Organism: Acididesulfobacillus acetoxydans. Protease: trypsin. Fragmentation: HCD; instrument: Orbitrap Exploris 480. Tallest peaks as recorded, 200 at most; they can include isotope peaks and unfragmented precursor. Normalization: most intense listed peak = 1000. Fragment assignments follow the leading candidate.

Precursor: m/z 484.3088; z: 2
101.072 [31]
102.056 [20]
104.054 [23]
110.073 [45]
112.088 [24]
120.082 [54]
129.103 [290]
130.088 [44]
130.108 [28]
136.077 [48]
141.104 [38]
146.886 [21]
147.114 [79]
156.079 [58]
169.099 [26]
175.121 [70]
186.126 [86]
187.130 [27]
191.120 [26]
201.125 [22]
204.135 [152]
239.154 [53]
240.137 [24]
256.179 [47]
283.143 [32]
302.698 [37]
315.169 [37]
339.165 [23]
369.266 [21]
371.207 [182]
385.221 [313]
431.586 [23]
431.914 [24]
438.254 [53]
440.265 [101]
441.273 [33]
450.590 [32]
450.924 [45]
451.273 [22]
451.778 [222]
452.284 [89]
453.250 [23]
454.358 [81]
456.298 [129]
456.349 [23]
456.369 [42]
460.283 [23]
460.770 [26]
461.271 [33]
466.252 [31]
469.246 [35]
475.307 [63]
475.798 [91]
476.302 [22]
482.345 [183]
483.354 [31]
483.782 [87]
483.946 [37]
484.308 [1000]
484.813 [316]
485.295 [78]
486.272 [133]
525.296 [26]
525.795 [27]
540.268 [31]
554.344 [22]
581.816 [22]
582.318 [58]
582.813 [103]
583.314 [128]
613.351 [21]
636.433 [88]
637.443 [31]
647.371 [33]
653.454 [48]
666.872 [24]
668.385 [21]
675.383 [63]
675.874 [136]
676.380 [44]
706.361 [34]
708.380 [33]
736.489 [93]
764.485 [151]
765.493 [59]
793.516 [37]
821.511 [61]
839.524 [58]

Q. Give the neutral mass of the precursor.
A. Neutral mass = 2 × (m/z − 1.00728) = 966.603 Da.

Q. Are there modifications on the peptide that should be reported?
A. No modifications to list.

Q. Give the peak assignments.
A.
imm. Q 101.072
imm. R-17 112.088
y1-18 129.103
y1-17 130.088
y1-18 M+1 130.108
y1 147.114
y2-18 186.126
y2-18 M+1 187.130
y2 204.135
b2-17 239.154
b2 256.179
int(PGQ) 283.143
y3-17 315.169
b3 369.266
y4-18 371.207
y5-17 469.246
prec-18^2 475.307
prec-17^2 475.798
prec-17^2 M+1 476.302
b4 482.345
prec^2 484.308
prec^2 M+1 484.813
y5 486.272
b6 636.433
a7 736.489
b7 764.485
b7 M+1 765.493
a8 793.516
b8 821.511

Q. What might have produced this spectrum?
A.
  VRLLPGQGK (99%)

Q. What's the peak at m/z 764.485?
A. The m/z 764.485 peak is b7, meaning the first 7 residues (VRLLPGQ), charge 1+.

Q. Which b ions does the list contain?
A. b2, b3, b4, b6, b7 and b8.

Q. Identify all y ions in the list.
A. y1, y2 and y5.